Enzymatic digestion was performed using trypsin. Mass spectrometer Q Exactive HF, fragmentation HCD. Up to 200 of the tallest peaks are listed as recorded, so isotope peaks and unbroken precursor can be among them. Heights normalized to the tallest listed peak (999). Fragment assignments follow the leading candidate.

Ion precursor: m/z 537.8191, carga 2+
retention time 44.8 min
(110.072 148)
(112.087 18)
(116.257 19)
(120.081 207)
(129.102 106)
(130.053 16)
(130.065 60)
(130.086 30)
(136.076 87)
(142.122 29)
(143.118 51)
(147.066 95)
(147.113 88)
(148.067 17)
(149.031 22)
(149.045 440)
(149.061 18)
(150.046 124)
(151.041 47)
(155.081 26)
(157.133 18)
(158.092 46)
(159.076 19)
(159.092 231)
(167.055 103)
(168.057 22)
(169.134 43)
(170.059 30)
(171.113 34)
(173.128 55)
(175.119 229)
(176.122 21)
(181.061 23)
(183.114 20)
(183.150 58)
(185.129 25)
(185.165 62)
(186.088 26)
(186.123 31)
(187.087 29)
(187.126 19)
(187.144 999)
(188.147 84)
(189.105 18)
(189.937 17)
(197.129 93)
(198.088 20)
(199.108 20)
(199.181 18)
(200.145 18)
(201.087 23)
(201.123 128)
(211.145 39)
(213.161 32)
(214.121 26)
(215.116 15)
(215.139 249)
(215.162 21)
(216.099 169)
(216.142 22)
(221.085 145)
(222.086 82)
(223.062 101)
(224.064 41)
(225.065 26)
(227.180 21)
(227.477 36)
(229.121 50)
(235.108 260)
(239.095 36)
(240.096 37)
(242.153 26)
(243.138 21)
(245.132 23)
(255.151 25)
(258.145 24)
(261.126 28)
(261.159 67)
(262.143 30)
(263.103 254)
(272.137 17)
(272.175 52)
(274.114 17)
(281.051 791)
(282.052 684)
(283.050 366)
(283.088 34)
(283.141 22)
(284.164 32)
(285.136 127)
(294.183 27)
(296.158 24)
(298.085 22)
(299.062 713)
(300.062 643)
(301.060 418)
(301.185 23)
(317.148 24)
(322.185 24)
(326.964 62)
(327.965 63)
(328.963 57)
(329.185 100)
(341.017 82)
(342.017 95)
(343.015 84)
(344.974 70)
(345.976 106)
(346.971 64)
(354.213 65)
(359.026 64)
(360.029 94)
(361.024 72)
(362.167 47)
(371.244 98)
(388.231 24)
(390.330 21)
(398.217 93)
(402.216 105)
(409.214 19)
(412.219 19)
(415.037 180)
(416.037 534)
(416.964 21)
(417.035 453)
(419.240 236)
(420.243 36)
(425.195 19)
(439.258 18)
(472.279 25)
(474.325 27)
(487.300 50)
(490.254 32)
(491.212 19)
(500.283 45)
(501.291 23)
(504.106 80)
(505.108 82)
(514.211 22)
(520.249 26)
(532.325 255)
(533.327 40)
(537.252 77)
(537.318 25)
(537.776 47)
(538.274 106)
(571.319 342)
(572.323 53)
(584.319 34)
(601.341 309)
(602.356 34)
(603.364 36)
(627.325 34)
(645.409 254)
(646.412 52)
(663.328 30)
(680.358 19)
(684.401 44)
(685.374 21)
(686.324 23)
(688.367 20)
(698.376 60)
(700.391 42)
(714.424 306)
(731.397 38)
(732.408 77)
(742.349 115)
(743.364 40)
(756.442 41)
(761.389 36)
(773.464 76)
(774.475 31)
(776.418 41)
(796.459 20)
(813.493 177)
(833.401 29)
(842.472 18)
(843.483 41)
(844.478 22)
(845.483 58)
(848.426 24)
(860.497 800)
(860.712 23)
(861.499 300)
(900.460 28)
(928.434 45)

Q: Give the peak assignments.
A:
y1 175.119
y2 322.185
y3 419.240
y4 532.325
y5 645.409
y6 773.464
y7 860.497
y8^2 487.300
b2 215.139
y1-NH3 158.092
y3-NH3 402.216
y6-NH3 756.442
b2-H2O 197.129
b3-H2O 284.164
b4-H2O 412.219
a2 187.144
R-NH3 immonium 112.087
F immonium 120.081
y1 iso1 176.122
a2 iso1 188.147
b2 iso1 216.142
y3 iso1 420.243
y4 iso1 533.327
y5 iso1 646.412
y7 iso1 861.499

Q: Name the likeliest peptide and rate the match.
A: TISQIIPFR - 0.99